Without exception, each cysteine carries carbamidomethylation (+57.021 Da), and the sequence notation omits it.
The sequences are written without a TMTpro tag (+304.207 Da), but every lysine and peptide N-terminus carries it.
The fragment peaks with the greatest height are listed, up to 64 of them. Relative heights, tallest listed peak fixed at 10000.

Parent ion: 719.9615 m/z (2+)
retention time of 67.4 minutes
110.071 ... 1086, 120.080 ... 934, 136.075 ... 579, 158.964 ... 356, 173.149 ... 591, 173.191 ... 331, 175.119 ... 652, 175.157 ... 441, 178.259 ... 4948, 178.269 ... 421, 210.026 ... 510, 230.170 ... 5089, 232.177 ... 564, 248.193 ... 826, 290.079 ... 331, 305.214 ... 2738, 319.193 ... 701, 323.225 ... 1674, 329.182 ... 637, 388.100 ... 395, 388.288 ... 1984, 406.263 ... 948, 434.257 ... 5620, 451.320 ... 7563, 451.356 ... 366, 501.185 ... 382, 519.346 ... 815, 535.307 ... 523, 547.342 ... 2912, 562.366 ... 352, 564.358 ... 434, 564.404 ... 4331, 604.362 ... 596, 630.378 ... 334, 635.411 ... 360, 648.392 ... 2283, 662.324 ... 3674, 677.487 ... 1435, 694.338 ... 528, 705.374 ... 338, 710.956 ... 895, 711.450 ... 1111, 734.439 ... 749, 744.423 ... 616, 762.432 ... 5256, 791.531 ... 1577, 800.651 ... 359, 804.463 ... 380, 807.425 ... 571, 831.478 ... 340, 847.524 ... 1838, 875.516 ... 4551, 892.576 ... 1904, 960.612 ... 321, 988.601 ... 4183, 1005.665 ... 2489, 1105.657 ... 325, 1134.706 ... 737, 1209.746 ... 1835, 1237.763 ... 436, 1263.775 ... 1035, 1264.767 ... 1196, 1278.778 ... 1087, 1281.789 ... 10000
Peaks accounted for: 451.320 [y1] | 564.404 [y2] | 677.487 [y3] | 791.531 [y4] | 892.576 [y5] | 1005.665 [y6] | 434.257 [b1] | 547.342 [b2] | 648.392 [b3] | 762.432 [b4] | 875.516 [b5] | 988.601 [b6] | 630.378 [b3-18] | 744.423 [b4-18] | 406.263 [a1] | 519.346 [a2] | 734.439 [a4] | 847.524 [a5] | 960.612 [a6] | 710.956 [precursor-18^2] | 711.450 [precursor-17^2] | 329.182 [int LTN] | 305.214 [tag ion]
Best match: ELTNILK
Chance of being right: 95%
Competing matches: EITNIIK - 5%
Mass alone cannot separate the I and L versions.
PTMs: only the fixed ones
Molecular formula: C53[13C]14H117N11[15N]4O18
Precursor mass error: +2.2 ppm
Matched intensity: 53%
Bond coverage: 6 of 6
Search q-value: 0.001
Order not shown by the fragments: none

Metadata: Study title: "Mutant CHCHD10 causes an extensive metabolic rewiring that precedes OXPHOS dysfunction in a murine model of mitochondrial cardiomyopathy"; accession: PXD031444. Species of origin: Mus musculus. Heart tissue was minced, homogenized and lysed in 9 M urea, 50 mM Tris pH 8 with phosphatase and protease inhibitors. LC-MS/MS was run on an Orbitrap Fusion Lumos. Conditions of this sample: material: heart. Peptides were produced with trypsin as the protease. Which instrument and fragmentation? Orbitrap Fusion Lumos and HCD.